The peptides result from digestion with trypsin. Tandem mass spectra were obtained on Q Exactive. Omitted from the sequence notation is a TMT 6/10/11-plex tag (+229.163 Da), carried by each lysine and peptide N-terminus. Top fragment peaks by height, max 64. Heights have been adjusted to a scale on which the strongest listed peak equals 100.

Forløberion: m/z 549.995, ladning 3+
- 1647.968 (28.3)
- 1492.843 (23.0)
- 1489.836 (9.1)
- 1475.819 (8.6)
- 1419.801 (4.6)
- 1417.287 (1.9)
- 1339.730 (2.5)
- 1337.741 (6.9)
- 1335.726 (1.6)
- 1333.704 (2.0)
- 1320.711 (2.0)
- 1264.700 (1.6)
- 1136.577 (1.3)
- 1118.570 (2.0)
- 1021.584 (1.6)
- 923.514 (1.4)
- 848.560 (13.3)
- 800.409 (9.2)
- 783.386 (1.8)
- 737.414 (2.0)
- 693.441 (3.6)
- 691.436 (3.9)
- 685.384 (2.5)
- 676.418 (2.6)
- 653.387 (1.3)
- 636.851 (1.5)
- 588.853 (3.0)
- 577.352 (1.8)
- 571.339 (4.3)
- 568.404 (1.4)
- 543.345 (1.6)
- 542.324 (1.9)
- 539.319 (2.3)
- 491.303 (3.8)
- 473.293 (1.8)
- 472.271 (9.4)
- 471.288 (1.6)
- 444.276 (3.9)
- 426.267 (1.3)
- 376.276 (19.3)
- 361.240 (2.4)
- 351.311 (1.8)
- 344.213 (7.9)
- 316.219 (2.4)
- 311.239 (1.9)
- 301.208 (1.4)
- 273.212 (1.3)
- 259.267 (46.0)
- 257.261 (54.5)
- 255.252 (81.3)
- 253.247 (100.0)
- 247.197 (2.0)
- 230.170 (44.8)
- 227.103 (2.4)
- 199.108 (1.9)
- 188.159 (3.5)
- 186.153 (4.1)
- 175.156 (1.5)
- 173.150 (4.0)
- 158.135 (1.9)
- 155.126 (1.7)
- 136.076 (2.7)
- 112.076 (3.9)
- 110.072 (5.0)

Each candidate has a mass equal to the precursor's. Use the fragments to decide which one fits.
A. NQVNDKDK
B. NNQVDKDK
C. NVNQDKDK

A - NQVNDKDK. The number of matched b and y ions is 11 for A, 7 for B and 7 for C.

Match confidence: 99%
Fragment assignments: 230.170 tag ion, 316.219 a_1, 344.213 b_1, 376.276 y_1, 444.276 a_2, 472.271 b_2, 473.293 y_2-H2O, 491.303 y_2, 539.319 y_5²⁺, 543.345 a_3, 571.339 b_3, 588.853 y_6²⁺, 636.851 b_7²⁺, 685.384 b_4, 783.386 b_5-NH3, 800.409 b_5, 848.560 y_3, 1647.968 precursor